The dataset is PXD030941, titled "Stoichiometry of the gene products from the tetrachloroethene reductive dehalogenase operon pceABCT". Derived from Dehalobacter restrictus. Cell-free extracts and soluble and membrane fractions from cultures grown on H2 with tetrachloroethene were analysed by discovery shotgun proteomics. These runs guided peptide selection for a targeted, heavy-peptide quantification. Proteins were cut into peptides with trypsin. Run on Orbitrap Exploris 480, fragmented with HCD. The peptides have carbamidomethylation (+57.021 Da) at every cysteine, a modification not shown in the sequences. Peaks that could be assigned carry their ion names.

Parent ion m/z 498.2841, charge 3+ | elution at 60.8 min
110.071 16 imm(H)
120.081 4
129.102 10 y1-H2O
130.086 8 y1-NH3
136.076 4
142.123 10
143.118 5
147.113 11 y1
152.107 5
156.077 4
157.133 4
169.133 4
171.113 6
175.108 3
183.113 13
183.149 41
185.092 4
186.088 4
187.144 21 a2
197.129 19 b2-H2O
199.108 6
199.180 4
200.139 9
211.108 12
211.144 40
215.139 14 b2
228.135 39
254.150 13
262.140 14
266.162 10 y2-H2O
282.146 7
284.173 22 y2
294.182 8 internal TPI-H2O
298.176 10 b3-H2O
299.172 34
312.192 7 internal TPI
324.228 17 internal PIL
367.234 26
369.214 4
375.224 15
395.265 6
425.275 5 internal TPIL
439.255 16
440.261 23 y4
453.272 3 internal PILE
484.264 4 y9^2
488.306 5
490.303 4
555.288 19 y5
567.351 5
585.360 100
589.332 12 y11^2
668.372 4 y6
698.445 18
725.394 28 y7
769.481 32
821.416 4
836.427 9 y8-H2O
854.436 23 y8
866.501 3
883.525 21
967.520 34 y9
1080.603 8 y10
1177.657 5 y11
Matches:
1) LTTPILEGLDGVHK, high, 99%
Mods: none | Formula: C67H113N17O21 | Mass error: +0.5 ppm | Cleavages seen: 11 of 13 | Protein's organism: Dehalobacter restrictus | Cleavage: one end was not made by the enzyme | Order not fixed by the main ion series: L1-T2, G11-V12